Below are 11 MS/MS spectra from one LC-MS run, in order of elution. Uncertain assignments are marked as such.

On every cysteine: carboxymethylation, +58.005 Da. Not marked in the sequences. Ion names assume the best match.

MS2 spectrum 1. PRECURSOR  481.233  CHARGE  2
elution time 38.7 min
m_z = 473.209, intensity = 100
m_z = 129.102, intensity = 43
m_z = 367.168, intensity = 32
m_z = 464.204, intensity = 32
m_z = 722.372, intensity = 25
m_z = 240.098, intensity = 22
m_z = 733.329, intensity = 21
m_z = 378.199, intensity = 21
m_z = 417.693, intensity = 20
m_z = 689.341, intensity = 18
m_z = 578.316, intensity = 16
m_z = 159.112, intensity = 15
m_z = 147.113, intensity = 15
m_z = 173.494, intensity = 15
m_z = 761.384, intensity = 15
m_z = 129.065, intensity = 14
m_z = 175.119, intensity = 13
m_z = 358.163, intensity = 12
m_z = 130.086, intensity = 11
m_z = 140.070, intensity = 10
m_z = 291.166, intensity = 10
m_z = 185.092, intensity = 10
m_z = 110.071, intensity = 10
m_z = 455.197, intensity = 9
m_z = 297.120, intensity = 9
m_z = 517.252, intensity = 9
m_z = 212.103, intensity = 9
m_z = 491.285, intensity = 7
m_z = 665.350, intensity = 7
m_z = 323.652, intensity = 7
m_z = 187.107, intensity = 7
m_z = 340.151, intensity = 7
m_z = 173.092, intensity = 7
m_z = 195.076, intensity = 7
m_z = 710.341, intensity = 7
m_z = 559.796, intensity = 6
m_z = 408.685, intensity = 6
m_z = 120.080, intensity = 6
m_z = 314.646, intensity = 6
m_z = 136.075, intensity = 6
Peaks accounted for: {"147.113": "y1 +K", "291.166": "y3 +GS", "378.199": "y4 +S", "491.285": "y5 +L", "578.316": "y6 +S", "665.350": "y7 +S", "722.372": "y8 +G", "240.098": "b2 +(-17.03)-QQ", "297.120": "b3 +G", "129.102": "y1-H2O", "130.086": "y1-NH3", "212.103": "a2"}
Interpretation: (-17.03)-QQGSSLSGSK
Reliability: firm
Organism: Homo sapiens
Order taken from the database: Q1-Q2, G8-S9

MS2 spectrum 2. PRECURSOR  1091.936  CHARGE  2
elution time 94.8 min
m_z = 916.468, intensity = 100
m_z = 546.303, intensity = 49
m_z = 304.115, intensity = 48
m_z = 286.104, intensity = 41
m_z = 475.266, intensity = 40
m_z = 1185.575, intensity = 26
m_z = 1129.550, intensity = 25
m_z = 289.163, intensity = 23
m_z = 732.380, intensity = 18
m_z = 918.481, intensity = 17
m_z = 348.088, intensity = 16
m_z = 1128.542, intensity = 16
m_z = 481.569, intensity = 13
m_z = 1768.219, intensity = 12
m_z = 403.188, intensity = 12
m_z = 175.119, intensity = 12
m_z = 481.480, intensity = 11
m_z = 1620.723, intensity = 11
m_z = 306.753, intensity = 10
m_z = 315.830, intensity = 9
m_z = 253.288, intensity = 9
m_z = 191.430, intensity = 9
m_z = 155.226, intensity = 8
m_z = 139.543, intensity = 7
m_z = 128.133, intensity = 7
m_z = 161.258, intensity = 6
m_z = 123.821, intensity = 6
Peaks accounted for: {"175.119": "y1 +R", "289.163": "y2 +N", "475.266": "y4 +SV", "546.303": "y5 +A", "732.380": "y6 +W", "916.468": "y8 +PS", "1128.542": "y10 +PD", "1185.575": "y11 +G", "304.115": "b3 +SSE", "403.188": "b4 +V", "286.104": "b3-H2O", "348.088": "internal-CAD"}
Interpretation: SSEVCADCSGPDPSWASVNR
Reliability: firm
Organism: Homo sapiens
Order taken from the database: S1-E3, C5-S9, P11-D12, P13-S14, S17-V18

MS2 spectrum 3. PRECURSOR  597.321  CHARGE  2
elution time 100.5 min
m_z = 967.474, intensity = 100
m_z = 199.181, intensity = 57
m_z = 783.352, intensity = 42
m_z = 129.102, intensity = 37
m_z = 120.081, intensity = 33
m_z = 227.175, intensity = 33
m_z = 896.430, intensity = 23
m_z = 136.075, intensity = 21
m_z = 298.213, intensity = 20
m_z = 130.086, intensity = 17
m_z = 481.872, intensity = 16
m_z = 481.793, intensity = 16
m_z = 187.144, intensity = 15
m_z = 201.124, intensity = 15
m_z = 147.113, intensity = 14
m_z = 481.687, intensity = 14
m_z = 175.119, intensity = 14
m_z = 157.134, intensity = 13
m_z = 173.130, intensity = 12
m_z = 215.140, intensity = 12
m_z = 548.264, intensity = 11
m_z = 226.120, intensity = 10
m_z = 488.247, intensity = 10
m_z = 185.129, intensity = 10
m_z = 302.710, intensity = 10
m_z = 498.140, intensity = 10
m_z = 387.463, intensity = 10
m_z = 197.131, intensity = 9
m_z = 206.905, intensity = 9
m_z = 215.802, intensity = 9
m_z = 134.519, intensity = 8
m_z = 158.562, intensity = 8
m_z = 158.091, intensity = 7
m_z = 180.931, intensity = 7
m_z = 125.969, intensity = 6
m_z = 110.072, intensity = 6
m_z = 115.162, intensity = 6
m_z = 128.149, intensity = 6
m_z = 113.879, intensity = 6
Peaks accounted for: {"175.119": "y1 +R", "783.352": "y6", "896.430": "y7 +I", "967.474": "y8 +A", "227.175": "b2 +II", "298.213": "b3 +A", "158.091": "y1-NH3", "199.181": "a2", "157.134": "internal-IA-CO", "185.129": "internal-IA", "136.075": "immonium Y"}
Interpretation: IIAIANYVCR
Reliability: good
Organism: Homo sapiens
Order taken from the database: A5-C9

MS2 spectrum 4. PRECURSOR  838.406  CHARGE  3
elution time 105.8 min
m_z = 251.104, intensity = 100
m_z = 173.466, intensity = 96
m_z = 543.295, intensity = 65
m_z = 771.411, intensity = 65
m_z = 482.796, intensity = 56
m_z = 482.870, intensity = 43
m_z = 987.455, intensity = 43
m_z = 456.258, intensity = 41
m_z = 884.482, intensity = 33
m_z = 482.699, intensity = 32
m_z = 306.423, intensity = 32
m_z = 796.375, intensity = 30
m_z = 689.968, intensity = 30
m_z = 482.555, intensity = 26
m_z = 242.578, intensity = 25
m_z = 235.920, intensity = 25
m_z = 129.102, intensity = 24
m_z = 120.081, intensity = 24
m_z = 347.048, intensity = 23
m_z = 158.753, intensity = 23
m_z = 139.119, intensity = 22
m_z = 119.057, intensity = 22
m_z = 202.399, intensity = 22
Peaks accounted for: {"456.258": "y4", "543.295": "y5 +S", "771.411": "y7 +DL", "884.482": "y8 +L"}
Interpretation: EATNTTSEPSAPSQDLLDLSPSPR
Reliability: tentative

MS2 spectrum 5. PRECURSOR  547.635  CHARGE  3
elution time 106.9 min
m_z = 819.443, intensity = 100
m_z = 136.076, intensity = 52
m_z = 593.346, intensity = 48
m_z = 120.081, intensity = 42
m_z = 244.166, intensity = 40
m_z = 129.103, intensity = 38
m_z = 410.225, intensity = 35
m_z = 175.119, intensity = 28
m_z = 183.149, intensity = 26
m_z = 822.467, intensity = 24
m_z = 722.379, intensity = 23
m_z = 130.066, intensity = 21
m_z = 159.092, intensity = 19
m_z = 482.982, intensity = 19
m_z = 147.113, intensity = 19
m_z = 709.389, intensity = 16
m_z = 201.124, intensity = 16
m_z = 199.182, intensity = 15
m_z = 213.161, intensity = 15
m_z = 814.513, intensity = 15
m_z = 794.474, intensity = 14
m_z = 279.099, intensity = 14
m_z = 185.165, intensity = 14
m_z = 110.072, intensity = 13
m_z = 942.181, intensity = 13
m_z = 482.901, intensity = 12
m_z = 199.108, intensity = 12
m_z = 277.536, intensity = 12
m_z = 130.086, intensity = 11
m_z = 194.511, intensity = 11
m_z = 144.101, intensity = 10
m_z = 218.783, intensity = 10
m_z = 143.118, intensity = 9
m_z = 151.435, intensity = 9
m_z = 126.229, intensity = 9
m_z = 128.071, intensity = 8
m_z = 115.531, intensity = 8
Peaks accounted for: {"175.119": "y1 +R", "593.346": "y5", "722.379": "y6 +E", "819.443": "y7 +P", "410.225": "y7^2+", "709.389": "b6", "822.467": "b7 +L", "794.474": "a7", "201.124": "internal-SL", "110.072": "immonium H", "120.081": "immonium F", "159.092": "immonium W"}
Interpretation: KHGSLWLPEGFTLR
Reliability: good
Organism: Homo sapiens
Order taken from the database: K1-W6, G10-L13

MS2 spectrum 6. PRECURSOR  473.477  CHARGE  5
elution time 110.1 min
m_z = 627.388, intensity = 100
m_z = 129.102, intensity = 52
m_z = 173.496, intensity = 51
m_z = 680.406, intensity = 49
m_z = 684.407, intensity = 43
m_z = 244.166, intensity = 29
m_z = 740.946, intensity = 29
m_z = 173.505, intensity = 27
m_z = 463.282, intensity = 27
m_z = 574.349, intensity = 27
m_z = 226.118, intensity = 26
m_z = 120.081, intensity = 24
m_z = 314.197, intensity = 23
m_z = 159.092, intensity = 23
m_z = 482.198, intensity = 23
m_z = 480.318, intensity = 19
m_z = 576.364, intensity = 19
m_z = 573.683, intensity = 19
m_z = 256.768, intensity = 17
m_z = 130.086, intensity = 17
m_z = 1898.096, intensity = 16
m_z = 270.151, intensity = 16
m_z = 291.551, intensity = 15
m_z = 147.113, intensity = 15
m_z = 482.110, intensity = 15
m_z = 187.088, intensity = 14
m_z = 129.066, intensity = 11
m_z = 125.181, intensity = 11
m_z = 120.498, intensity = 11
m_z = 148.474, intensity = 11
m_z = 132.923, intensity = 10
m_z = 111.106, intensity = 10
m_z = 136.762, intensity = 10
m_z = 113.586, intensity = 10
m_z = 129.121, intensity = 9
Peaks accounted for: {"147.113": "y1 +K", "244.166": "y2 +P", "463.282": "y8^2+", "576.364": "y10^2+ +LI", "684.407": "y12^2+ +SE", "740.946": "y13^2+ +I", "129.102": "y1-H2O", "130.086": "y1-NH3", "159.092": "immonium W"}
Interpretation: QQAWIQKISELIKRPNVSPK
Reliability: good
Organism: Homo sapiens
Order taken from the database: Q1-K7, S9-E10, K13-S18

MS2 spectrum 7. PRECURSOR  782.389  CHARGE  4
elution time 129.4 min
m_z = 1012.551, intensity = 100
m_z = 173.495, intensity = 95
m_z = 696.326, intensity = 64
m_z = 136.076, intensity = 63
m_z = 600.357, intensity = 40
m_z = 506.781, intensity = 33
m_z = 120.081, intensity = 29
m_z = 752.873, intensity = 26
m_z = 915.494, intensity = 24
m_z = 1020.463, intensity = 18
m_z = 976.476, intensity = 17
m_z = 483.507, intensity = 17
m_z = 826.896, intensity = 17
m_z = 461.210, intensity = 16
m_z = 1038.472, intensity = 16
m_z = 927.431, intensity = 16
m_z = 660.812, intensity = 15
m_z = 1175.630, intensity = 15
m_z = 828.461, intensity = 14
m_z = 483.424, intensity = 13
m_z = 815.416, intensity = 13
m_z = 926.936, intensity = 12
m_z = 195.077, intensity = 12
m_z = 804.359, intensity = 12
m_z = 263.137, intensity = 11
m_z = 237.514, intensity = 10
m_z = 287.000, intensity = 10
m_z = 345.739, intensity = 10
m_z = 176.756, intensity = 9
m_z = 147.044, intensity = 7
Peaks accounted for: {"600.357": "y5", "828.461": "y7 +VE", "915.494": "y8 +S", "1012.551": "y9 +P", "506.781": "y9^2+", "1175.630": "y10 +Y", "804.359": "b7", "1038.472": "b9 +SF", "660.812": "b12^2+ +PQG", "696.326": "b13^2+ +A", "752.873": "b14^2+ +I", "926.936": "b17^2+ +FSN", "976.476": "b18^2+ +V", "1020.463": "b9-H2O", "120.081": "immonium F", "136.076": "immonium Y", "927.431": "b17^2+ isotope"}
Interpretation: AEHSHELSFPQGAIFSNVYPSVEPGWLK
Reliability: good
Organism: Homo sapiens
Order taken from the database: A1-L7, S8-F9, P10-G12, F15-N17, V22-E23, P24-K28

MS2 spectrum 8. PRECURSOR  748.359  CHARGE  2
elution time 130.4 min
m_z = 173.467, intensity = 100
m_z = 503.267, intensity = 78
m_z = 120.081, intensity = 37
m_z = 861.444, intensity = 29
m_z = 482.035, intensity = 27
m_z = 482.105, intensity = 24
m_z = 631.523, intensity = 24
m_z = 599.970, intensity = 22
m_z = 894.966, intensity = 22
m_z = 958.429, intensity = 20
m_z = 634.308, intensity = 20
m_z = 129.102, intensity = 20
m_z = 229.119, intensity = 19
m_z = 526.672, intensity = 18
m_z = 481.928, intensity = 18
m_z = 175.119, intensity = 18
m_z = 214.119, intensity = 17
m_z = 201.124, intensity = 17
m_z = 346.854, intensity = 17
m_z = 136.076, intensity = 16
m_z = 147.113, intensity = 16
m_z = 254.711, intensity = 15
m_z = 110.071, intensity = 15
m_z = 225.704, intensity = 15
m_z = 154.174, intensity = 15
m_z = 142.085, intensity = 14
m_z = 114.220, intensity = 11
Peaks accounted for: {"147.113": "y1 +K", "503.267": "y4 +PQM", "634.308": "y5 +M", "861.444": "y7 +NL", "214.119": "b3 +VGG", "129.102": "a2", "120.081": "immonium F"}
Interpretation: VGGCFLNLMPQMK
Reliability: good
Organism: Homo sapiens
Order taken from the database: V1-G3, C4-L6, N7-L8, P10-M12

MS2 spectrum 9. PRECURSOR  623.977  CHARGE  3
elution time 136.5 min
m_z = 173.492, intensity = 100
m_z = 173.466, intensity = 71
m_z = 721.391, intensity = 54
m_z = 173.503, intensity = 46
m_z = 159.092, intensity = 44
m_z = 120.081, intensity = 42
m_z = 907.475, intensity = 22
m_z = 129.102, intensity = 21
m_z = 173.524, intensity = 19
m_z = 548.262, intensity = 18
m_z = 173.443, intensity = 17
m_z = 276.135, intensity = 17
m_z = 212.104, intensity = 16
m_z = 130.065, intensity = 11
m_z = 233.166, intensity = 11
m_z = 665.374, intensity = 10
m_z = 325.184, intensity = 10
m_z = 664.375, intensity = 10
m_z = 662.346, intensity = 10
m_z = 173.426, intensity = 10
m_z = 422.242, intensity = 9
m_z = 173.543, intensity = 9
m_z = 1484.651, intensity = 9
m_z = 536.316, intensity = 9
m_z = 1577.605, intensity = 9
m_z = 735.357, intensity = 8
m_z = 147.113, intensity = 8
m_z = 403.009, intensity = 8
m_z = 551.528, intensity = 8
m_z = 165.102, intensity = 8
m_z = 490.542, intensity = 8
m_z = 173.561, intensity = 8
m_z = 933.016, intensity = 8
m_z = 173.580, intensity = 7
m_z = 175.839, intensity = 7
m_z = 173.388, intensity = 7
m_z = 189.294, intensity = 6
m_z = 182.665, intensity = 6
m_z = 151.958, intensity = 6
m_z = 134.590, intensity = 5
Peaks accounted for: {"147.113": "y1 +K", "422.242": "y3 +FQ", "664.375": "y5 +LE", "721.391": "y6 +G", "907.475": "y7 +W", "276.135": "b2 +FQ", "129.102": "y1-H2O", "120.081": "immonium F", "159.092": "immonium W"}
Interpretation: FQEFSPNLWGLEFQK
Reliability: good
Organism: Homo sapiens
Order taken from the database: F1-Q2, E3-L8, L11-E12, F13-Q14

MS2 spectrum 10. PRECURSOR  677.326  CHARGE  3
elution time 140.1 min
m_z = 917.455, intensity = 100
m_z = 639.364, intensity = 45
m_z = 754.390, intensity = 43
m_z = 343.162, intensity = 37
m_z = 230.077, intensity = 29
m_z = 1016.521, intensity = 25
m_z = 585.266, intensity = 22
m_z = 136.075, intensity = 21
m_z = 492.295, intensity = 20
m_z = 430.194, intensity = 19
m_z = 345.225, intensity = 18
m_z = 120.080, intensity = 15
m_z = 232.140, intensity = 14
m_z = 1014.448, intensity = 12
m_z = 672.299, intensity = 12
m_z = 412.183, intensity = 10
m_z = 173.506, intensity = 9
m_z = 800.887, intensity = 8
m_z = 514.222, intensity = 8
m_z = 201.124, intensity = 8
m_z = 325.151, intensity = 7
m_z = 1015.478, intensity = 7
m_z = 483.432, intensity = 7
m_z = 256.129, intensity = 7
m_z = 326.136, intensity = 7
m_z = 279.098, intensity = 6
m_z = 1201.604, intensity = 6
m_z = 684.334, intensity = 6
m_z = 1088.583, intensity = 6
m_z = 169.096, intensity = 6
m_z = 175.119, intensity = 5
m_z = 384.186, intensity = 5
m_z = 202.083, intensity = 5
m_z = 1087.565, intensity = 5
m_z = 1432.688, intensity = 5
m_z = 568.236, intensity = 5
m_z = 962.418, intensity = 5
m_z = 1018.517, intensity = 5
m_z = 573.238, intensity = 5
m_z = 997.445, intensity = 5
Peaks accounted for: {"175.119": "y1 +R", "232.140": "y2 +G", "345.225": "y3 +I", "492.295": "y4 +F", "639.364": "y5 +F", "754.390": "y6 +D", "917.455": "y7 +Y", "1016.521": "y8 +V", "1087.565": "y9 +A", "1201.604": "y10 +N", "1432.688": "y13 +SSG", "800.887": "y15^2+ +PA", "230.077": "b2 +ND", "343.162": "b3 +L", "430.194": "b4 +S", "1014.448": "b11", "325.151": "b3-H2O", "326.136": "b3-NH3", "412.183": "b4-H2O", "202.083": "a2", "169.096": "internal-PA", "201.124": "internal-LS", "256.129": "internal-SPA", "279.098": "internal-YD", "573.238": "internal-YDFF", "120.080": "immonium F", "136.075": "immonium Y"}
Interpretation: NDLSPASSGNAVYDFFIGR
Reliability: firm
Organism: Homo sapiens
Order taken from the database: N1-D2, P5-A6, S7-G9

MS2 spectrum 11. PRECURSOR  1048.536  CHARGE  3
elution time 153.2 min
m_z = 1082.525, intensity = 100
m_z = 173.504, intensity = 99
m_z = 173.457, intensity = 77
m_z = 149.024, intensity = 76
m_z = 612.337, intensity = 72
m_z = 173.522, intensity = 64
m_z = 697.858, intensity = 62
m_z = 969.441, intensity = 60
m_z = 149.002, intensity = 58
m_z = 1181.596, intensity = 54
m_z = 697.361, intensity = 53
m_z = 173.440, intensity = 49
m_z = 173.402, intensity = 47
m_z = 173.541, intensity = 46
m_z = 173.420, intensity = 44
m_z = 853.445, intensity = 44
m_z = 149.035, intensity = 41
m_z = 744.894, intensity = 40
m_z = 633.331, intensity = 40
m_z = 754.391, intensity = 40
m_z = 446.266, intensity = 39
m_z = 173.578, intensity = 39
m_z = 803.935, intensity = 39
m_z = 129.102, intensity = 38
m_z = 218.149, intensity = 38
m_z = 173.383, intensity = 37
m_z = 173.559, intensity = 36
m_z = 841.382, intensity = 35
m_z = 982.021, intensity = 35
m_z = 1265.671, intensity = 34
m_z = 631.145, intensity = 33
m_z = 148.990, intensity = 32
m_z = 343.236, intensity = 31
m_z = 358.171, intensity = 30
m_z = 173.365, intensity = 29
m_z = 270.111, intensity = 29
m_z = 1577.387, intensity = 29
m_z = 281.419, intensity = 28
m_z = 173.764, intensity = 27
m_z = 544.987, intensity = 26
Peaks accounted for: {"218.149": "y2 +AK", "446.266": "y4 +DI", "841.382": "y7 +CAY", "969.441": "y8 +Q", "1082.525": "y9 +I", "1181.596": "y10 +V", "343.236": "b3 +KTL", "612.337": "b6 +PGD", "853.445": "b9 +PGS", "1265.671": "b13", "633.331": "b13^2+", "697.361": "b14^2+ +Q", "982.021": "b19^2+", "129.102": "y1-H2O", "744.894": "b15-H2O^2+", "270.111": "internal-PGD", "697.858": "b14^2+ isotope"}
Interpretation: KTLPGDPGSPTDVQLVTQQVIQCAYDIAK
Reliability: good
Organism: Homo sapiens
Order taken from the database: K1-L3, P4-D6, P7-S9, P10-V13, L15-Q19, C23-Y25, D26-I27, A28-K29

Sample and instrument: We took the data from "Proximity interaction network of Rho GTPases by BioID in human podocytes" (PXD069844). Taxonomy: Homo sapiens. Sample details: material: immortalized podocytes, streptavidin pulldown; treatment: BioID bait Rac1; genotype: nucleotide-free mutant. Proteolysis: trypsin. Data acquired on Orbitrap Fusion.